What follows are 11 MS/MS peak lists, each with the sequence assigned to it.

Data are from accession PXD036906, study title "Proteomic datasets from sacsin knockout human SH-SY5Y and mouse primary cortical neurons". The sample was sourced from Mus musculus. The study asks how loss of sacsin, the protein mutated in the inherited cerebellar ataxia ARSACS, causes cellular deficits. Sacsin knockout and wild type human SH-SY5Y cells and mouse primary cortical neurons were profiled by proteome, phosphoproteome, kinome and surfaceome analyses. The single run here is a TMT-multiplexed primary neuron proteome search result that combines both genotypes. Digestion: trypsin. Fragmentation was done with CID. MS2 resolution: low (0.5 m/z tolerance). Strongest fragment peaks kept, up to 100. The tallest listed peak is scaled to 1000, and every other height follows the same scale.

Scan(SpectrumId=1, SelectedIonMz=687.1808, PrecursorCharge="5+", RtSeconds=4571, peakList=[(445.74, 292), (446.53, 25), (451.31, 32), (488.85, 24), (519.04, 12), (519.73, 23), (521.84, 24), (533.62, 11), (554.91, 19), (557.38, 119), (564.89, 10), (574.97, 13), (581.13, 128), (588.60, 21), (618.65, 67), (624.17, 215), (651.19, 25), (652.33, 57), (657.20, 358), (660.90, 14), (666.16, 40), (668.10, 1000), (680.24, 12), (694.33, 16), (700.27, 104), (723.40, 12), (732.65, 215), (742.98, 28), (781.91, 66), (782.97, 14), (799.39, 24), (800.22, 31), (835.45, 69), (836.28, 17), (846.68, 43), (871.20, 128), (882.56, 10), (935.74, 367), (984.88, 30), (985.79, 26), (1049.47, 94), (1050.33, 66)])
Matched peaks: y10++ at 668.10, y11++ +E at 732.65, y13++ +EV at 846.68, b4++ at 451.31, b10++ at 742.98, b12++ +NA at 835.45, b13++ +A at 871.20, b14++ +E at 935.74, b16++ +VE at 1049.47
Leading candidate: [+229.1629]-AENK[+229.1629]PGDENANAAEVEPEAPLVVRPK[+229.1629] (probable, 90%)
Mass error: +0.3 ppm | Bonds covered: 7 of 25 | Source protein: G-protein coupled receptor-associated sorting protein 1 (Gprasp1, Q5U4C1) | Organism: Mus musculus | Order not shown by the fragments: A1-K4, P5-A10, N11-A12, P17-K26

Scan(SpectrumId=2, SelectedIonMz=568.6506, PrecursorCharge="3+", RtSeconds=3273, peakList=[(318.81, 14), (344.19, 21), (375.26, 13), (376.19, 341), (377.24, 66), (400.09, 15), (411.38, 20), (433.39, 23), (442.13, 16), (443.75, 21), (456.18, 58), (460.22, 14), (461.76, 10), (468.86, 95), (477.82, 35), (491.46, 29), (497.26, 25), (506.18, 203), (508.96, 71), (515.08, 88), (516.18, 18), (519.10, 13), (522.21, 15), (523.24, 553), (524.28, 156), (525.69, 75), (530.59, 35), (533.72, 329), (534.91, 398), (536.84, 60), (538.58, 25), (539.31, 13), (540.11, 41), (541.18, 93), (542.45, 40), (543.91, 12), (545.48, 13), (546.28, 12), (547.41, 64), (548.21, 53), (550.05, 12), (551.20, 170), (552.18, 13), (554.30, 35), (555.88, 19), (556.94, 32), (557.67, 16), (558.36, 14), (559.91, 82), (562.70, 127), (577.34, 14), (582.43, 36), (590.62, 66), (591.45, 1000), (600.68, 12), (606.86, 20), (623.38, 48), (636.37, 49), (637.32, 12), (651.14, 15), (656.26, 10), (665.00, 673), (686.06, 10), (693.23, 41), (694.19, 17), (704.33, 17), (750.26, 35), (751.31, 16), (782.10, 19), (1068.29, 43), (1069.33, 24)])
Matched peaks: y1 +K[+229.1629] at 376.19, y2 +F at 523.24, y3 +L at 636.37, y4 +G at 693.23, y5 +G at 750.26, y6++ +A at 411.38, b7++ at 477.82, b9 +GG at 1068.29, b9++ at 534.91, b10++ +L at 591.45, b11++ +F at 665.00, b3-NH3 at 515.08, b7-H2O++ at 468.86, b8-H2O++ at 497.26, b9-H2O++ at 525.69, b8++ or y2-NH3 at 506.18, precursor-H2O+++ at 562.70, y1 13C at 377.24, b3-NH3 13C at 516.18, y2 13C at 524.28, y3 13C at 637.32, y4 13C at 694.19, y5 13C at 751.31, b9 13C at 1069.33
Leading candidate: [+229.1629]-TSNSYTAGGLFK[+229.1629] (confident, 99%)
Mass error: +0.2 ppm | Bonds covered: 6 of 11 | Source protein: FERM domain-containing protein 4A (Frmd4a, Q8BIE6) | Organism: Mus musculus | Order not shown by the fragments: T1-T6

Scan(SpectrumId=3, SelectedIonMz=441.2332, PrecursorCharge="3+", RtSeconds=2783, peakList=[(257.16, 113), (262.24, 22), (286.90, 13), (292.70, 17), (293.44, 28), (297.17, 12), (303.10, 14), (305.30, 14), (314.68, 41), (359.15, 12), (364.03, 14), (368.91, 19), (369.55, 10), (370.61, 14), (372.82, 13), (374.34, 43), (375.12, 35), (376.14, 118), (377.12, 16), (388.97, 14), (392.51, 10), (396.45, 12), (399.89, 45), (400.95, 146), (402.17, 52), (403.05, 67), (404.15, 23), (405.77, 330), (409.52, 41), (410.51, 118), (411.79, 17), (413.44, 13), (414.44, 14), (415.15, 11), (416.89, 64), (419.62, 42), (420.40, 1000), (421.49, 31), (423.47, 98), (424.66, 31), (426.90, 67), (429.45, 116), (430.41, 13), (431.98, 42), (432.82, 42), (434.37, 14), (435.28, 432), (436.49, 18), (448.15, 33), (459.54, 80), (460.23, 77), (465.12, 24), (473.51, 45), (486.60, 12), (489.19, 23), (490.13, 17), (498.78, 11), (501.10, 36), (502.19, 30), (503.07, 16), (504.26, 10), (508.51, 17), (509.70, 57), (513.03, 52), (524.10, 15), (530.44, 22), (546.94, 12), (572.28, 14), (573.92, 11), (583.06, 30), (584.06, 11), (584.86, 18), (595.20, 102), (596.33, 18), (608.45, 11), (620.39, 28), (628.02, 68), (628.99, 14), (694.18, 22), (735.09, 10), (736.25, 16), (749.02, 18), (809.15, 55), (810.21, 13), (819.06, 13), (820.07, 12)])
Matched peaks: y3 +NSR at 376.14, y4 +H at 513.03, y4++ at 257.16, y5 +D at 628.02, y5++ at 314.68, b2 +[+229.1629]-AF at 448.15, b3 +F at 595.20, b4 +V at 694.18, b5 +D at 809.15, a2 at 420.40, precursor-H2O+++ at 435.28, y3 13C at 377.12, b3 13C at 596.33, y5 13C at 628.99, b5 13C at 810.21
Leading candidate: [+229.1629]-AFFVDHNSR (probable, 90%)
Mass error: -0.0 ppm | Bonds covered: 5 of 8 | Source protein: E3 ubiquitin-protein ligase HECW2 (Hecw2, Q6I6G8) | Organism: Mus musculus | Order not shown by the fragments: A1-F2, N7-R9

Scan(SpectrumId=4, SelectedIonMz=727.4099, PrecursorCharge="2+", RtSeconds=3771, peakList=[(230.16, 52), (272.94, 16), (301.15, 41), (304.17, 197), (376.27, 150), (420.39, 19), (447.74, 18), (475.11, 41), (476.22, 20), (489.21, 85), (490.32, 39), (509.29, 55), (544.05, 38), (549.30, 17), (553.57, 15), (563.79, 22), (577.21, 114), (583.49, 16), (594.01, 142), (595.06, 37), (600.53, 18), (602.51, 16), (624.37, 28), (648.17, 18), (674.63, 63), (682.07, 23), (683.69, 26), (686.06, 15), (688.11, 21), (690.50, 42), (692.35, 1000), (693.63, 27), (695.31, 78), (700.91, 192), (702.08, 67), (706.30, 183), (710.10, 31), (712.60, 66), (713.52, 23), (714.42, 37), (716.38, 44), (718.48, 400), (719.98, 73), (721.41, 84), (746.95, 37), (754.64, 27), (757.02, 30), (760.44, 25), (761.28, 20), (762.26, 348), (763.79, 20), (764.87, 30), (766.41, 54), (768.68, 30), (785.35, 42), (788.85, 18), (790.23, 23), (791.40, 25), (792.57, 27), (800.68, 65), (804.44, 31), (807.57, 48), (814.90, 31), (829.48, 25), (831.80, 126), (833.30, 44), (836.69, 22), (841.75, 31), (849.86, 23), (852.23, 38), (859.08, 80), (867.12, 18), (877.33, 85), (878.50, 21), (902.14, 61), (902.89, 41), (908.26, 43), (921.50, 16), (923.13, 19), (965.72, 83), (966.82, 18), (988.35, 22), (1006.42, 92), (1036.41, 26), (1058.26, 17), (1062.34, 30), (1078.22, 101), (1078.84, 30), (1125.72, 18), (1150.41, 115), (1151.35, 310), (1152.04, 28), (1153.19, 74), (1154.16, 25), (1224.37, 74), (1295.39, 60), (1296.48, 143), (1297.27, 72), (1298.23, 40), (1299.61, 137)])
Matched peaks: y1 +K[+229.1629] at 376.27, y2 +L at 489.21, y4 +C[+57.0215]I at 762.26, y5 +D at 877.33, y6 +E at 1006.42, b1 +[+229.1629]-A at 301.15, b3 +FE at 577.21, b4 +D at 692.35, b5 +C[+57.0215] at 852.23, b7 +IL at 1078.22, y6-H2O at 988.35, precursor-H2O++ at 718.48, y5 13C at 878.50
Leading candidate: [+229.1629]-AFEDC[+57.0215]ILK[+229.1629] (confident, 99%)
Mass error: +0.0 ppm | Bonds covered: 7 of 7 | Source protein: Ectonucleoside triphosphate diphosphohydrolase 3 (Entpd3, Q8BFW6) | Organism: Mus musculus | Order not shown by the fragments: none

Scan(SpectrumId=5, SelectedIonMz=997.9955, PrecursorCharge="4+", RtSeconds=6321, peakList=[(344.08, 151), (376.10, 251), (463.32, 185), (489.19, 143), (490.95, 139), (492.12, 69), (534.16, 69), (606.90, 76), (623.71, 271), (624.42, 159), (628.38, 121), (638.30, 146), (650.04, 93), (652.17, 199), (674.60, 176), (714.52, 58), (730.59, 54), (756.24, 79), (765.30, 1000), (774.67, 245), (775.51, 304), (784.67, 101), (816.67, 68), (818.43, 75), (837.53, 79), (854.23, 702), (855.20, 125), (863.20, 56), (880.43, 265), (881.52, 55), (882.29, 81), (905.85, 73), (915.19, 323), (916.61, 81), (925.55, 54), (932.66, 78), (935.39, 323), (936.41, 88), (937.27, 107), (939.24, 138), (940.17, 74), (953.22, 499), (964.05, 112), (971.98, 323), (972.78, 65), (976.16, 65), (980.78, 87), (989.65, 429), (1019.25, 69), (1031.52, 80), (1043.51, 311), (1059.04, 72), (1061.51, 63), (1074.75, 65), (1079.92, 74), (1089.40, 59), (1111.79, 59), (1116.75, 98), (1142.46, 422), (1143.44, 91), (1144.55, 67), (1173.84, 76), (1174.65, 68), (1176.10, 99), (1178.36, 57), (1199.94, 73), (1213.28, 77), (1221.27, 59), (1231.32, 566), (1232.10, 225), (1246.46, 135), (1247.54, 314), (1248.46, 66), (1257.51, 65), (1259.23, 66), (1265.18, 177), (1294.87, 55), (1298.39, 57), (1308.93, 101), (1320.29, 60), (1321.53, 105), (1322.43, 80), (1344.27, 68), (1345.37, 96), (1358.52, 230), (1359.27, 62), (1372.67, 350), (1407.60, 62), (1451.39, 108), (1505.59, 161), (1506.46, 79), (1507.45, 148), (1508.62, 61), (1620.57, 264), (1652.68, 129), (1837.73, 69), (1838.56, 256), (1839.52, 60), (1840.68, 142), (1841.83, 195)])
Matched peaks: y1 +K[+229.1629] at 376.10, y6 at 935.39, y9 +PDV at 1246.46, y10++ +T at 674.60, y19++ at 1221.27, y20++ +F at 1294.87, y21++ +Q at 1358.52, b4 at 628.38, b8 at 1089.40, b15++ at 939.24, b16++ +C[+57.0215] at 1019.25, b20++ at 1265.18, b21++ +L at 1321.53, a8 at 1061.51, y6 13C at 936.41
Leading candidate: [+229.1629]-VEAVDADC[+57.0215]SPQFSQIC[+57.0215]SYEILTPDVPFTVDK[+229.1629] (probable, 90%)
Mass error: +0.0 ppm | Bonds covered: 12 of 30 | Source protein: Calsyntenin-1 (Clstn1, Q9EPL2) | Organism: Mus musculus | Order not shown by the fragments: V1-V4, D5-C8, S9-P10, S13-I15, S17-I20, P23-V25, P26-D30

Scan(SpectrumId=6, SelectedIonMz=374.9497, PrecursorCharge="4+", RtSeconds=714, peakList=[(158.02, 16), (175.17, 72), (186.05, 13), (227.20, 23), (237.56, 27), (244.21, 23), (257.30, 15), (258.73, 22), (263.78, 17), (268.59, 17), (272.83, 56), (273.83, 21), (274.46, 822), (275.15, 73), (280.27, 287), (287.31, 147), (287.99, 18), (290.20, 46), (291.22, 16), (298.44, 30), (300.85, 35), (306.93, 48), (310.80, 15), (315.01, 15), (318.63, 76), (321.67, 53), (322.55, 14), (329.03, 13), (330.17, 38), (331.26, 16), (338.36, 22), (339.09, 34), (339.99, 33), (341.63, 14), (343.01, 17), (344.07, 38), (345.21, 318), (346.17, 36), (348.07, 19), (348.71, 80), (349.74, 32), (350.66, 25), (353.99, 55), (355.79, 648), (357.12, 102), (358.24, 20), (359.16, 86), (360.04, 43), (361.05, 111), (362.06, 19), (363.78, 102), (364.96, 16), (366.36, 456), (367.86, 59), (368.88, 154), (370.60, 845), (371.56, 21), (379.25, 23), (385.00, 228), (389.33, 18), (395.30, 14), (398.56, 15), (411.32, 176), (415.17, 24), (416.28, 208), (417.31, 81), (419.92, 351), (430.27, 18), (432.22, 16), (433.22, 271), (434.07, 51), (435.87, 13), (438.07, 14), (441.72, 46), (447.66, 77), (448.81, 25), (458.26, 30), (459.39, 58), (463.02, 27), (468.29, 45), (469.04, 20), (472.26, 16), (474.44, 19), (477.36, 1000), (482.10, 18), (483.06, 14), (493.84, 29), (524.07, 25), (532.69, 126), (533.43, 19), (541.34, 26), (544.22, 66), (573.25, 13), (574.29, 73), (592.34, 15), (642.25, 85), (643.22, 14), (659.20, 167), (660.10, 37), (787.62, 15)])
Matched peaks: y1 +R at 175.17, y5++ at 355.79, y6++ +Q at 419.92, y6+++ at 280.27, y7++ +D at 477.36, b1 +[+229.1629]-D at 345.21, b2 +A at 416.28, b3 +Q at 544.22, b4 +D at 659.20, b7+++ +QHR at 361.05, b4-NH3 at 642.25, precursor-H2O++++ at 370.60, b4-NH3 13C at 643.22, b4 13C at 660.10
Leading candidate: [+229.1629]-DAQDQHRLER (confident, 99%)
Mass error: +0.2 ppm | Bonds covered: 7 of 9 | Source protein: Protein transport protein Sec16A (Sec16a, E9QAT4) | Organism: Mus musculus | Order not shown by the fragments: H6-R7, L8-E9

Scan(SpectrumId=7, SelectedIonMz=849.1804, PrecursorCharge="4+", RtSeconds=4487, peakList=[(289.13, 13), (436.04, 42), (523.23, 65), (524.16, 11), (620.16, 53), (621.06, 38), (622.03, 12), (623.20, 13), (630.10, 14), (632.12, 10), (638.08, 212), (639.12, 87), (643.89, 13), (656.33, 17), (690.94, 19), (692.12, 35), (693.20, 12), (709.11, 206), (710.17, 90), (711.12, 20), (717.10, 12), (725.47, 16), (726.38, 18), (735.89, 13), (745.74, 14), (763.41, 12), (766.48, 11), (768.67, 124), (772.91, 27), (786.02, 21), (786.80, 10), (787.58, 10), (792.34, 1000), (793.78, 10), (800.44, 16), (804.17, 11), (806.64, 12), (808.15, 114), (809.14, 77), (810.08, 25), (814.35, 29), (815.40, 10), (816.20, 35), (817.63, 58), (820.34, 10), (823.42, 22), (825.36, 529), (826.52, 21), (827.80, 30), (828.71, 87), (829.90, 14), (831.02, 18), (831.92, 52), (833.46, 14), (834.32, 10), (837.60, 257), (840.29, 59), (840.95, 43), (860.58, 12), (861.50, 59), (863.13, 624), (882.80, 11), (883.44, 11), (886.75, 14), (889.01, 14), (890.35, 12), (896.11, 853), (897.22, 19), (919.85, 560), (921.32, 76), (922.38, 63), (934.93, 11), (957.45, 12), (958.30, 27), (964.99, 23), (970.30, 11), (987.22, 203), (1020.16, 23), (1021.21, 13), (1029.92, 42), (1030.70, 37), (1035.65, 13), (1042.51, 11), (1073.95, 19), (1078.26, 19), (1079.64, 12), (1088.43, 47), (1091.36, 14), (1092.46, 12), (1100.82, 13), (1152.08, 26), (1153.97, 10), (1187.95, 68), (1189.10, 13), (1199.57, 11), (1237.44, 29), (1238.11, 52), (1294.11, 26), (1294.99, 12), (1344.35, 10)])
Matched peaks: y3 +FNR at 436.04, y4 +S at 523.23, y5 +D at 638.08, y6 +A at 709.11, y7 +V at 808.15, y8 +L at 921.32, b16++ at 772.91, b17++ +E at 837.60, b23++ at 1152.08, b24++ +A at 1187.95, y5-H2O at 620.16, y6-NH3 at 692.12, b17-NH3++ or b17-H2O++ at 828.71, y4 13C at 524.16, y5 13C at 639.12, y6-NH3 13C at 693.20, y6 13C at 710.17, y7 13C at 809.14
Leading candidate: [+229.1629]-RGGGGSGGGGTQGAEEEPPPPLQAVLVADSFNR (confident, 99%)
Mass error: +0.4 ppm | Bonds covered: 10 of 32 | Source protein: Translation initiation factor eIF2B subunit epsilon (Eif2b5, Q8CHW4) | Organism: Mus musculus | Order not shown by the fragments: R1-E16, P18-Q23, F31-R33

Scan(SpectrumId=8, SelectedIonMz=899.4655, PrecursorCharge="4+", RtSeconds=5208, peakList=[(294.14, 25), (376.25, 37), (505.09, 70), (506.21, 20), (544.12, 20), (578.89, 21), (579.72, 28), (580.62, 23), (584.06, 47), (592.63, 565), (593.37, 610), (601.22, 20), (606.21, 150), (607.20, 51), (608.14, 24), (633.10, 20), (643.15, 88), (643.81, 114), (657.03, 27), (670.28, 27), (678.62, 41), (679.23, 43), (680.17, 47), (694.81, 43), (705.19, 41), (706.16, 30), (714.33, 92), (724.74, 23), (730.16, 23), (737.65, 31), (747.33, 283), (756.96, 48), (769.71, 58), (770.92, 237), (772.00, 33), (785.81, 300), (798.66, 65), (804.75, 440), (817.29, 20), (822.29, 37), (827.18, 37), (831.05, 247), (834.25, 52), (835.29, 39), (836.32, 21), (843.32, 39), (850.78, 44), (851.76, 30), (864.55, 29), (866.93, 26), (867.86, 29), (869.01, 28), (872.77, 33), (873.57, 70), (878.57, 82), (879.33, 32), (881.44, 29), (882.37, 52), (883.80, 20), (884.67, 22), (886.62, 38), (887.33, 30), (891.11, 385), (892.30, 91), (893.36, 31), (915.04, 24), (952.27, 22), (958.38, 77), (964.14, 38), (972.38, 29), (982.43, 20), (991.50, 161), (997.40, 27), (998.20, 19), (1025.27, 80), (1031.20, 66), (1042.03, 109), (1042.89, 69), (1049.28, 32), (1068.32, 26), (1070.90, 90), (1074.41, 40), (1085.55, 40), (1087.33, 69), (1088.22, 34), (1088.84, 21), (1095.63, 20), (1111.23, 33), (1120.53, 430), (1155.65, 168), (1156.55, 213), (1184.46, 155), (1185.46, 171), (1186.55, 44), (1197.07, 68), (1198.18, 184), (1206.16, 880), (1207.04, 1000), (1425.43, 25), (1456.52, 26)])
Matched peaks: y1 +K[+229.1629] at 376.25, y2 +E at 505.09, y3 +T at 606.21, y4 +V at 705.19, y5 +E at 834.25, y6 +G at 891.11, y9 +PPV at 1184.46, y9++ at 592.63, y10++ +T at 643.81, b6 at 887.33, b7 +A at 958.38, b17++ at 1042.03, b18++ +G at 1070.90, b19++ +V at 1120.53, b20++ +A at 1155.65, b21++ +T at 1206.16, y7-H2O at 972.38, y2 13C at 506.21, y3 13C at 607.20, y6 13C at 892.30
Leading candidate: [+229.1629]-SPSWISASMTEPLEHAEGVATPPVGEVTEK[+229.1629] (confident, 99%)
Mass error: -0.0 ppm | Bonds covered: 13 of 29 | Source protein: A-kinase anchor protein 12 (Akap12, Q9WTQ5) | Organism: Mus musculus | Order not shown by the fragments: S1-S6, S8-E17, P22-V24

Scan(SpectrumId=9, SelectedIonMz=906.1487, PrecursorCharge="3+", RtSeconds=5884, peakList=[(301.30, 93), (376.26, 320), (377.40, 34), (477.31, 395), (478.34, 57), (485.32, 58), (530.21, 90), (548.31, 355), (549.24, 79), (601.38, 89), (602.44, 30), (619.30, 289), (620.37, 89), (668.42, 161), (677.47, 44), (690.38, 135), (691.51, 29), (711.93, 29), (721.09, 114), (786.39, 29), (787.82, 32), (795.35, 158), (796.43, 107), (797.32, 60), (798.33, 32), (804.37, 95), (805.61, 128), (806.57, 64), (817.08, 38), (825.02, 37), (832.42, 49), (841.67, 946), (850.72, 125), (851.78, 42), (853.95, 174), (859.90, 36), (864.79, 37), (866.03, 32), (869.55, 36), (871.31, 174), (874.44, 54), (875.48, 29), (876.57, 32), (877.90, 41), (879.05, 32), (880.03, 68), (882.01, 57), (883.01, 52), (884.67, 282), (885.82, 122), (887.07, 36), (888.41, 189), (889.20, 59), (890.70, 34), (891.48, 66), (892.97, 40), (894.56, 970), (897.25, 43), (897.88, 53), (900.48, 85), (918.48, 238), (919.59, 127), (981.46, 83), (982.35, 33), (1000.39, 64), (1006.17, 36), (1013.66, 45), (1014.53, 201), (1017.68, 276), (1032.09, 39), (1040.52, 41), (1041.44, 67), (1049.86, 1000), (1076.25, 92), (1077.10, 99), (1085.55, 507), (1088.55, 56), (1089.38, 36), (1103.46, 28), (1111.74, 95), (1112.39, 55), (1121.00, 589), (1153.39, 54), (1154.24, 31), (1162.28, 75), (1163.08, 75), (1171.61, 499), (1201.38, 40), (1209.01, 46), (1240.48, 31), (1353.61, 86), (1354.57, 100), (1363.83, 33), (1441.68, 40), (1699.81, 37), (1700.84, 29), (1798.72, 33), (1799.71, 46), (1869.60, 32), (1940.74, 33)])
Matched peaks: y1 +K[+229.1629] at 376.26, y2 +T at 477.31, y3 +A at 548.31, y4 +A at 619.30, y5 +A at 690.38, y6 +N at 804.37, y7 +N at 918.48, y8 +V at 1017.68, y9 +A at 1088.55, y12 +SST at 1363.83, b3 +[+229.1629]-APS at 485.32, b7 at 795.35, b8 +W at 981.46, b11 +GDS at 1240.48, b12 +I at 1353.61, b12++ at 677.47, b13++ +S at 721.09, b16 +STA at 1699.81, b16++ at 850.72, b20++ at 1049.86, b22++ +AA at 1121.00, y4-H2O at 601.38, y6-H2O at 786.39, b13-H2O++ at 711.93, b16-H2O++ at 841.67, b20-H2O++ at 1040.52, b21-H2O++ at 1076.25, b22-H2O++ at 1111.74, b12-H2O++ or a6 at 668.42, y1 13C at 377.40, y2 13C at 478.34, y3 13C at 549.24, y4-H2O 13C at 602.44, y4 13C at 620.37, y5 13C at 691.51, y7 13C at 919.59, b8 13C at 982.35, y9 13C at 1089.38, b16 13C at 1700.84
Leading candidate: [+229.1629]-APSGPGVWGDSISSTAVNNAAATK[+229.1629] (confident, 99%)
Mass error: +0.3 ppm | Bonds covered: 15 of 23 | Source protein: Trinucleotide repeat-containing gene 6C protein (Tnrc6c, Q3UHC0) | Organism: Mus musculus | Order not shown by the fragments: A1-S3, G4-V7, G9-S11, S14-T15

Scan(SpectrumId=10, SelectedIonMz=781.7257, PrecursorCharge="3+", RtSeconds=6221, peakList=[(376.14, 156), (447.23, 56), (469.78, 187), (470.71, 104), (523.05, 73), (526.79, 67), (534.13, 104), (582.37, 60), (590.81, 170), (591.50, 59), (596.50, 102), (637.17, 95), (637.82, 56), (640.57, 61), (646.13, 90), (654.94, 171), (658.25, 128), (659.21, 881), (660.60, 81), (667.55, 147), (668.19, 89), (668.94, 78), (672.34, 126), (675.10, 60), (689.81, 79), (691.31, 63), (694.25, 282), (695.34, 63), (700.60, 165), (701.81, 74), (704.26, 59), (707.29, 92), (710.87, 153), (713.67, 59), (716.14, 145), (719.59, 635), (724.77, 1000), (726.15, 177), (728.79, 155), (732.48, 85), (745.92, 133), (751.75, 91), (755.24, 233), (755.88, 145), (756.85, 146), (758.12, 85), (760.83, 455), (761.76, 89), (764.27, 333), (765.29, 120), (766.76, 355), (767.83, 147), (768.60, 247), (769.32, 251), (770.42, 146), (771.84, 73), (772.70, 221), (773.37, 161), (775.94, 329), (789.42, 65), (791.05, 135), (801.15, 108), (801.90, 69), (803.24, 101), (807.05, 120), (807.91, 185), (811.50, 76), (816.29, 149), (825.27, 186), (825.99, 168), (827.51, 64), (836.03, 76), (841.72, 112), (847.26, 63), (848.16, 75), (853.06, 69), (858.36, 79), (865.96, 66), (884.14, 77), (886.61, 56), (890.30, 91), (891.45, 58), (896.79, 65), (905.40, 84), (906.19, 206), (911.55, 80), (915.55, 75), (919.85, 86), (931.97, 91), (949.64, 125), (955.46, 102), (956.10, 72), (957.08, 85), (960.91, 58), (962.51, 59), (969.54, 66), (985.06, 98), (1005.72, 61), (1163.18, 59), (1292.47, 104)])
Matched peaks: y4 at 534.13, y5 +C[+57.0215] at 694.25, y10 at 1292.47, y12++ +HL at 771.84, y15++ +IIE at 949.64, b4 at 672.34, b6++ +EH at 469.78, b8++ +LE at 590.81, b9++ +Q at 654.94, b10++ +E at 719.59, b13++ +VLC[+57.0215] at 905.40, y6-H2O at 789.42, precursor-H2O+++ at 775.94, y5 13C at 695.34
Leading candidate: [+229.1629]-TDIIEHLEQEVLC[+57.0215]MNNR (confident, 99%)
Mass error: -0.4 ppm | Bonds covered: 10 of 16 | Source protein: A-kinase anchor protein 9 (Akap9, Q70FJ1) | Organism: Mus musculus | Order not shown by the fragments: T1-D2, V11-L12, M14-R17

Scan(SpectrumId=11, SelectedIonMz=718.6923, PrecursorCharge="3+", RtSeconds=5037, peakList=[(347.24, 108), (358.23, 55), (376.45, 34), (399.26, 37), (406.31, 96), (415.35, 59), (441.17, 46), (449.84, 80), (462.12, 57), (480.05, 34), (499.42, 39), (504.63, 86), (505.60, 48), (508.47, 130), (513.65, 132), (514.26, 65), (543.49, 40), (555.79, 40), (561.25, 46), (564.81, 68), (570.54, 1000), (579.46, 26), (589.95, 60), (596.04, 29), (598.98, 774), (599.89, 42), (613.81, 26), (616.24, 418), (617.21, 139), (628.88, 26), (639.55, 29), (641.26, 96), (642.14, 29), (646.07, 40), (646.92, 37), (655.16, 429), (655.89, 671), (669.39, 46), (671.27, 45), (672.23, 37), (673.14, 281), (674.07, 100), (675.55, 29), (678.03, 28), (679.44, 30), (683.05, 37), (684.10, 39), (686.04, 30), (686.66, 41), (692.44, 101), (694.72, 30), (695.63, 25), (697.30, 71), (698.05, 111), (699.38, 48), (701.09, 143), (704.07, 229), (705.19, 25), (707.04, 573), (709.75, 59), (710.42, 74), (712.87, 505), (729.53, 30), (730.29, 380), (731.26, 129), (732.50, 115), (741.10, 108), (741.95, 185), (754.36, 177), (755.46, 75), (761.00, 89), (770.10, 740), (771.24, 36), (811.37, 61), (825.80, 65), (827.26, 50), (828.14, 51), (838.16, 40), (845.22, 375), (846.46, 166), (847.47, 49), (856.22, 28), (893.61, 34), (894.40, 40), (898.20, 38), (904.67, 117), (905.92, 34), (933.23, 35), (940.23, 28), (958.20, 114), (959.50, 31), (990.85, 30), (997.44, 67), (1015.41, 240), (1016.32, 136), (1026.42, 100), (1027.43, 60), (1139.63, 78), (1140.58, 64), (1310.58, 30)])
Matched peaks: y3 +GDR at 347.24, y4 +D at 462.12, y6 +PG at 616.24, y7 +G at 673.14, y8 +G at 730.29, y9 +D at 845.22, y11 +GL at 1015.41, y11++ at 508.47, y12++ +L at 564.81, y13++ +Q at 628.88, y15++ +GS at 701.09, b1 +[+229.1629]-Q at 358.23, b4 +GPE at 641.26, b5 +L at 754.36, b6 +G at 811.37, b6++ at 406.31, b7++ +S at 449.84, b8 +Q at 1026.42, b9 +L at 1139.63, b10++ +G at 598.98, b11++ +L at 655.16, b14++ +DGG at 770.10, b17++ +PGD at 904.67, y9-H2O at 827.26, b12-H2O++ at 704.07, b14-H2O++ at 761.00, y6 13C at 617.21, b4 13C at 642.14, y7 13C at 674.07, y8 13C at 731.26, b5 13C at 755.46, y11 13C at 1016.32, b8 13C at 1027.43, b9 13C at 1140.58
Leading candidate: [+229.1629]-QGPELGSQLGLDGGPGDGDR (confident, 99%)
Mass error: -0.1 ppm | Bonds covered: 14 of 19 | Source protein: Enhancer of mRNA-decapping protein 4 (Edc4, Q3UJB9) | Organism: Mus musculus | Order not shown by the fragments: G2-E4, P15-G16, G18-R20